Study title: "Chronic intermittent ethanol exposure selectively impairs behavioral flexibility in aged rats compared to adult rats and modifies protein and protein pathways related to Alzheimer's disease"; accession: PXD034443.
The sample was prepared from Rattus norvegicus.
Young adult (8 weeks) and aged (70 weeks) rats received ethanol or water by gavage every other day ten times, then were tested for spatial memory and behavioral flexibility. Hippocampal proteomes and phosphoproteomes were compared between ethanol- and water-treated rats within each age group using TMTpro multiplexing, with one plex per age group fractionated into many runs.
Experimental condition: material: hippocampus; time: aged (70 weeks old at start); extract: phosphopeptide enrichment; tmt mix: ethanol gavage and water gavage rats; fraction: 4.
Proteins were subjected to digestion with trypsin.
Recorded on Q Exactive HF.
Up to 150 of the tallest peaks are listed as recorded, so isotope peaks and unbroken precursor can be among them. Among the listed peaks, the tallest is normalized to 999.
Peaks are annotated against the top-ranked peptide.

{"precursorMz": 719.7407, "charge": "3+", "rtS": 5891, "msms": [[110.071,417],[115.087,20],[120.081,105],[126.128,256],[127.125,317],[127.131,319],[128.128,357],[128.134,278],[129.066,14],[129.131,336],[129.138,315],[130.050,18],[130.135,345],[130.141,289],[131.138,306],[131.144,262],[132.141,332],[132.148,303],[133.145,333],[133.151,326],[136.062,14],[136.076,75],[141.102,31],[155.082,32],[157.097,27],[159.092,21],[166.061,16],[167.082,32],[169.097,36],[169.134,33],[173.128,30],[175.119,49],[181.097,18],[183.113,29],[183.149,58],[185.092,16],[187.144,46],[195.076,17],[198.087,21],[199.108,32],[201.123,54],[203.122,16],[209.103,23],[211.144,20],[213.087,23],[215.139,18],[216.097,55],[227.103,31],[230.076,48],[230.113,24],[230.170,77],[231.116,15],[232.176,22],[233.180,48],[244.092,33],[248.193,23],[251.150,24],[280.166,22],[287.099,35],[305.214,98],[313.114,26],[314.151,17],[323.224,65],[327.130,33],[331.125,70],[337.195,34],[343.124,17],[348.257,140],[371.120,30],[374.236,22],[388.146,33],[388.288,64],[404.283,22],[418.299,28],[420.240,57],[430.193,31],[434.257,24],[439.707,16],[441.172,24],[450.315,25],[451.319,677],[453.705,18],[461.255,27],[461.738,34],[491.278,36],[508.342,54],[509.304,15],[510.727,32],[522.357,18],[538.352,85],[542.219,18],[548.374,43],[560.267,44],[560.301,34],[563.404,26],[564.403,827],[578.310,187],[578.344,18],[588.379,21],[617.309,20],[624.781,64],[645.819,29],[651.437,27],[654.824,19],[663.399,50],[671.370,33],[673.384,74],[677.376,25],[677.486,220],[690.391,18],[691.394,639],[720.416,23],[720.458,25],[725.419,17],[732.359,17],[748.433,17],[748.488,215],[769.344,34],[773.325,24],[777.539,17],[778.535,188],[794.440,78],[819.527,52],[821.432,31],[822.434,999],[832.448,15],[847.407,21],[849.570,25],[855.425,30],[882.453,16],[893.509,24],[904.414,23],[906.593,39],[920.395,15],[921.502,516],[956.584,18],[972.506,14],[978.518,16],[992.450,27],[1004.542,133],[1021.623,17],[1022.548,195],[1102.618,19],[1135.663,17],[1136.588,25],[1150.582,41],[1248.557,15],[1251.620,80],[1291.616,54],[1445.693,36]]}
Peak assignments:
  451.319 y1
  564.403 y2
  677.486 y3
  778.535 y4
  849.570 y5
  906.593 y6
  1021.623 y7
  1135.663 y8
  420.240 b1
  491.278 b2
  578.310 b3
  691.394 b4
  822.434 b5
  921.502 b6
  1022.548 b7
  1136.588 b8
  1251.620 b9
  560.301 b3-H2O
  673.384 b4-H2O
  1004.542 b7-H2O
  1291.616 b10-NH3
  663.399 a4
  794.440 a5
  893.509 a6
  129.066 int. GA
  173.128 int. SL-CO
  183.113 int. SL-H2O
  187.144 int. TI-CO
  198.087 int. TN-H2O
  201.123 int. SL
  203.122 int. MV-CO
  215.139 int. TI
  216.097 int. TN
  230.076 int. ND
  230.113 int. GAT
  231.116 int. MV
  244.092 int. DGA
  287.099 int. NDG
  313.114 int. TND-H2O
  331.125 int. TND
  388.146 int. TNDG
  430.193 int. VTND
  305.214 whole tag
  126.128 reporter ion
  127.125 reporter ion
  127.131 reporter ion
  128.128 reporter ion
  128.134 reporter ion
  129.131 reporter ion
  129.138 reporter ion
  130.135 reporter ion
  130.141 reporter ion
  131.138 reporter ion
  131.144 reporter ion
  132.141 reporter ion
  132.148 reporter ion
  133.145 reporter ion
  133.151 reporter ion
Sequence: (tmtpro)-DASLMVTNDGATILK(tmtpro)
Posterior probability: 0.99
Mods: a TMTpro tag on the N-terminus and a TMTpro tag on K15
Chemical formula: C81[13C]14H163N19[15N]4O30S
Theoretical neutral mass: 2156.2008 Da
Mass error: -0.2 ppm
Explained intensity: 76%
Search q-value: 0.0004
From protein: T-complex protein 1 subunit beta (Cct2, Q5XIM9)
Position in protein: 58-72
Neutral mass: 2156.200 Da